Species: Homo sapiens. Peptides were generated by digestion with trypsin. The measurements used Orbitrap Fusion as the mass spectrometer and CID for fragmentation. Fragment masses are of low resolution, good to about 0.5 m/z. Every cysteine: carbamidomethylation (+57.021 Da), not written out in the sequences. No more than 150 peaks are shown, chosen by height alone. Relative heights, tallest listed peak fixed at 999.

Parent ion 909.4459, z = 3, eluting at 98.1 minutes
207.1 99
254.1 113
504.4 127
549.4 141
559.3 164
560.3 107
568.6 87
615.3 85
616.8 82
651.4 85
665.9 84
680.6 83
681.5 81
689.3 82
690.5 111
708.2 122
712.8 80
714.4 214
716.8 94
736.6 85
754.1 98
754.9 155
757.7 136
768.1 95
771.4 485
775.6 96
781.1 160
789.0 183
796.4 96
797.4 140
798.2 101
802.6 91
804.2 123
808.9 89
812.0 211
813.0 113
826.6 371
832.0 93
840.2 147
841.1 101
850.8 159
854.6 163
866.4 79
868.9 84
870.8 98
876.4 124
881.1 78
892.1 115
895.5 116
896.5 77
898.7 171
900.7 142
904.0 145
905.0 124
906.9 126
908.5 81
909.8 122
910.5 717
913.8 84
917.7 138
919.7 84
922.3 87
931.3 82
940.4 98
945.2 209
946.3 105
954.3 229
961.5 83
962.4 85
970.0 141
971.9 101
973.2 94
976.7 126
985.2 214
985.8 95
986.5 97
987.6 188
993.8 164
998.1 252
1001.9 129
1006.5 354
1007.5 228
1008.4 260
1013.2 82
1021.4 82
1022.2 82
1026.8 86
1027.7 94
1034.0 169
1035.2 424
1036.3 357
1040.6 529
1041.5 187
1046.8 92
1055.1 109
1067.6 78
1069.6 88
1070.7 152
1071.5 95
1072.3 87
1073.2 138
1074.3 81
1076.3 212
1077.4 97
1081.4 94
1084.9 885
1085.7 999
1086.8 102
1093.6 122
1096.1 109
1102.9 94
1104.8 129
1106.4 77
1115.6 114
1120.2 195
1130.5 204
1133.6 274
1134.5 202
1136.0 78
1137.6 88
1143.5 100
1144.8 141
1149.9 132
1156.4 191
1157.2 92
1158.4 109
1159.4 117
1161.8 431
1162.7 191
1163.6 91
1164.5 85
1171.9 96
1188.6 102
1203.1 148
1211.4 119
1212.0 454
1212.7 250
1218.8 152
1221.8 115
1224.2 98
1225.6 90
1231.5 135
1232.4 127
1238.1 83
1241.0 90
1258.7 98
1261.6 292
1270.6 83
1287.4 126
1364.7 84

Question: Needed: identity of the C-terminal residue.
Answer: T, threonine.

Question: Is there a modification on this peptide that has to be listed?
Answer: Nope.

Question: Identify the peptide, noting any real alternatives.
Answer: RPHDYQPLPGMSENPSVYVPGVVST
How sure: 98%

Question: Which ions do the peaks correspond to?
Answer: y2 = 207.1 | b2 = 254.1 | y6 = 559.3 | b12^2 or b18^3 = 690.5 | b13^2 = 754.9 | b6 = 797.4 | b14^2 = 812.0 | a7 = 866.4 | b18^2 = 1035.2 | b19^2 = 1084.9 | y11 or b9 = 1104.8 | b21^2 = 1161.8 | b22^2 = 1211.4 | y12 = 1218.8

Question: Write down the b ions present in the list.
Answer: b2, b6, b13, b14, b18, b19, b21 and b22.

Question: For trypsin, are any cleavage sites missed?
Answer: No.

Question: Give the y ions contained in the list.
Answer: y2, y6 and y12.